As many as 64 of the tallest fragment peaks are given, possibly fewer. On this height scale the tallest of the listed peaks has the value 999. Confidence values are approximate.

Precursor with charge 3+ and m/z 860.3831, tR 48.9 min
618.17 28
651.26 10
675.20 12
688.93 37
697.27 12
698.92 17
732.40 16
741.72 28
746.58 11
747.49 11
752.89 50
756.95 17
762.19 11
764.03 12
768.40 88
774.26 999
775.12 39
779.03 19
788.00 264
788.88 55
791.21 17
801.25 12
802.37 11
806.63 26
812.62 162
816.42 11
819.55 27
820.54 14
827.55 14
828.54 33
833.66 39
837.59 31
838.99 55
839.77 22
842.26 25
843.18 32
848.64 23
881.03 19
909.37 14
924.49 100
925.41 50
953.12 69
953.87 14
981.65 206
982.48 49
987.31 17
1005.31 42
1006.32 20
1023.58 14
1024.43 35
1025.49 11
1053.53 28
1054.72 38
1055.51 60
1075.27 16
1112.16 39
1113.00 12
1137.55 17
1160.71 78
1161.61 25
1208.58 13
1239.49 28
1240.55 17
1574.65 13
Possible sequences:
* SGDPNM[Oxidation]GGSSVPTHWEPYTLESSK | 0.99
Molecular formula: C110H163N29O41S | Calculated mass: 2578.1282 Da | Error: -0.3 ppm | Intensity explained: 69% | Backbone bonds with an ion: 11 of 23 | Neutral mass: 2578.127 Da | Stretches of unproven order: S1-G2, N5-M6, G8-S10, P12-T13, P17-K24
Identified fragments: b6+ at 618.17; y11++ at 688.93; y21-H2O+++ or y21-NH3+++ at 768.40; y21+++ at 774.26; y13++ at 788.00; y22+++ at 812.62; y14++ at 837.59; y8+ at 924.49; y8+ iso1 at 925.41; y17++ at 953.12; y18++ at 981.65; b11+ at 1005.31; b11+ iso1 at 1006.32; y9+ at 1053.53; y20++ at 1112.16; y21++ at 1160.71; y10+ at 1239.49; y10+ iso1 at 1240.55

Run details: Enzyme used for proteolysis: trypsin. Spectra from LTQ Orbitrap Velos, fragmentation method CID. Fragments were measured at unit resolution, so match them within 0.5 m/z.